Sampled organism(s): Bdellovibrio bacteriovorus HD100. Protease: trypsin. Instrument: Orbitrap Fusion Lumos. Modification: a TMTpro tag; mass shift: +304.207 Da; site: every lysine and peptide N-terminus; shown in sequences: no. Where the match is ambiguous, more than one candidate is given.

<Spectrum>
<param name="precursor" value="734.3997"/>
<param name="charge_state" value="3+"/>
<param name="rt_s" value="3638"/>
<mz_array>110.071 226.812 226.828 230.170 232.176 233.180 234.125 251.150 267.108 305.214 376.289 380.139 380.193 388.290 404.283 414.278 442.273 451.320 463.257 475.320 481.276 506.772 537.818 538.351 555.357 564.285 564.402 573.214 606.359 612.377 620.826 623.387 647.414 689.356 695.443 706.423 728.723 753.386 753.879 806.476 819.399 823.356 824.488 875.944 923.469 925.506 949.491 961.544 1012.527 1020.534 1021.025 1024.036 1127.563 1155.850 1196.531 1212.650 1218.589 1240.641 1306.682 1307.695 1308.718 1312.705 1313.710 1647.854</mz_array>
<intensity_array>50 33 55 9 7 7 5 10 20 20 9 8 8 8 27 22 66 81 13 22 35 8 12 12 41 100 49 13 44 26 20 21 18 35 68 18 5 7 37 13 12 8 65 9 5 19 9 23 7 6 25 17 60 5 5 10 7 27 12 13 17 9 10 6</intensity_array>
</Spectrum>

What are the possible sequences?
HIGPTDSDIHEMLK
Conf.: 99%

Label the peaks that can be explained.
564.285: b8²⁺; 451.320: y1; 695.443: y3; 442.273: b1; 824.488: y4; 1127.563: b8; 110.071: imm(H); 564.402: y2; 555.357: b2; 753.879: b11²⁺; 481.276: y5²⁺; 689.356: b10²⁺; 1240.641: b9; 612.377: b3; 961.544: y5; 414.278: a1; 620.826: b9²⁺; 305.214: whole tag; 267.108: HE internal; 925.506: b6; 463.257: b6²⁺; 806.476: y4-H2O; 537.818: y6²⁺; 819.399: b12²⁺; 1212.650: a9; 251.150: IH internal; 875.944: b13²⁺; 506.772: b7²⁺; 380.193: IHE internal; 1012.527: b7; 728.723: prec-NH3³⁺

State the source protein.
Glycine dehydrogenase (decarboxylating) (gcvP, Q6MPZ6), residues 16 to 29.

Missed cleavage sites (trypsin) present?
No missed sites.

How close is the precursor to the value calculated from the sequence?
Error in ppm: -1.6 (calculated m/z 734.4009).